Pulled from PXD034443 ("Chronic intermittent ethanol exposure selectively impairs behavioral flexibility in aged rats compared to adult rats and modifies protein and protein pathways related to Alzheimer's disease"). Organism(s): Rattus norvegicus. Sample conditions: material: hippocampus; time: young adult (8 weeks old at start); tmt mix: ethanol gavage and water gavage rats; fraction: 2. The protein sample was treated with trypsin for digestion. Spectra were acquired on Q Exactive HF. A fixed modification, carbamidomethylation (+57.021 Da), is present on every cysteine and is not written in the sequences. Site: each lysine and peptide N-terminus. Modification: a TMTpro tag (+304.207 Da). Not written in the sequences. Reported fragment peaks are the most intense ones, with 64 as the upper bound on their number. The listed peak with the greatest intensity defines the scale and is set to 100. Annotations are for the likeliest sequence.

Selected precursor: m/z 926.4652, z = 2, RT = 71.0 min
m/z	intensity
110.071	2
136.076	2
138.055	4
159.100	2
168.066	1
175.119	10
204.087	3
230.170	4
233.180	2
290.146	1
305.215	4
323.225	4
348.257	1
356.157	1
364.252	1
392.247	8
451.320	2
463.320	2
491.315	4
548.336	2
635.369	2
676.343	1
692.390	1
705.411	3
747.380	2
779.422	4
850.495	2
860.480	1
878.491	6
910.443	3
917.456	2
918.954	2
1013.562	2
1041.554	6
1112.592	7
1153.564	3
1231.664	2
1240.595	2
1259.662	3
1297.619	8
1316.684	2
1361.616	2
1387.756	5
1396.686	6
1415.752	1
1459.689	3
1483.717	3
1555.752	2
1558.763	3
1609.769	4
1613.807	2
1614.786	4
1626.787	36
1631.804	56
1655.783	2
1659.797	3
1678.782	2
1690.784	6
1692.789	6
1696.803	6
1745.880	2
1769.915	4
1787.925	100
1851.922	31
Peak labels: Y immonium 136.076; y1 175.119; y2 290.146; whole tag 305.215; a1 364.252; b1 392.247; a2 463.320; b2 491.315; b3 548.336; b4 635.369; y6-CH4SO 676.343; b5 692.390; y7-CH4SO 747.380; b6 779.422; a7 850.495; b7-H2O 860.480; b7 878.491; y8-CH4SO 910.443; p-H2O(2+) 917.456; a8 1013.562; b8 1041.554; b9 1112.592; y11-CH4SO 1153.564; a10 1231.664; y12-CH4SO 1240.595; b10 1259.662; y13-CH4SO 1297.619; b11 1316.684; y13 1361.616; a12 1387.756; y14-CH4SO 1396.686; b12 1415.752; b14-CH4SO 1613.807; b14-H2O 1659.797; p 1851.922
Putative peptide: SVGSGSVYAFGVM[Oxidation]DR
Probability: 0.99
Modified residues: oxidation on M13 | Calculated mass: 1850.9157 Da | Precursor error: +0.1 ppm | Intensity explained: 34% | Taxon: Rattus norvegicus | Precursor neutral mass: 1850.916 Da | Order taken from the database: none